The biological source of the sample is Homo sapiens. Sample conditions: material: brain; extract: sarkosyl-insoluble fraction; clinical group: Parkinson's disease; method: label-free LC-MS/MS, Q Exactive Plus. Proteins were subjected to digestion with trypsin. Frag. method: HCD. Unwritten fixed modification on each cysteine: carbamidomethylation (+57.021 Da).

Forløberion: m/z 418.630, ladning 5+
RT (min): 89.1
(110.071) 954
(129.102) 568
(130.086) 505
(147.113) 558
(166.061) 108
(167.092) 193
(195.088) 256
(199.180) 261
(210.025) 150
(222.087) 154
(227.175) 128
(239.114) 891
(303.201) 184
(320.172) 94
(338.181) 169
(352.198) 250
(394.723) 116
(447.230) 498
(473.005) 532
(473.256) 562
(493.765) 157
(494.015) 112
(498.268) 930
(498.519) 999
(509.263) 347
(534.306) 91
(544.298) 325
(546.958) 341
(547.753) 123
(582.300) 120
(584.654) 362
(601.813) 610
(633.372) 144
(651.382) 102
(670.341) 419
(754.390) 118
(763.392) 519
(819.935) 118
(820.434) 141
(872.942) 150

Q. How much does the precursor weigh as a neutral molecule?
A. 2088.114 Da, obtained as 5 × (m/z − 1.00728).

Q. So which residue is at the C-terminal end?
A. K, lysine.

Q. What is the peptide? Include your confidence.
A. VTHILSVHDSARPMLEGVK
Estimated probability: 0.99

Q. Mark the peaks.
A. 110.07 immonium H; 129.10 y1-H2O; 130.09 y1-NH3; 147.11 y1; 199.18 internal IL-CO; 227.18 internal IL; 239.11 internal TH; 303.20 y3; 320.17 b3-H2O; 338.18 b3; 352.20 internal THI; 447.23 y12^3; 509.26 y14^3; 544.30 y10^2; 546.96 y15^3; 584.65 y16^3; 601.81 y11^2; 633.37 b6-H2O; 651.38 b6; 670.34 y12^2; 754.39 y14-H2O^2; 763.39 y14^2; 819.94 y15^2; 820.43 b15-H2O^2

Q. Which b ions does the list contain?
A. b3 and b6.

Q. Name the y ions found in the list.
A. y1, y3, y10, y11, y12, y14, y15 and y16.

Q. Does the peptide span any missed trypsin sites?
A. The peptide contains none.

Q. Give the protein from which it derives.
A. Dual specificity protein phosphatase 22 (DUSP22, Q9NRW4), residues 31 to 49.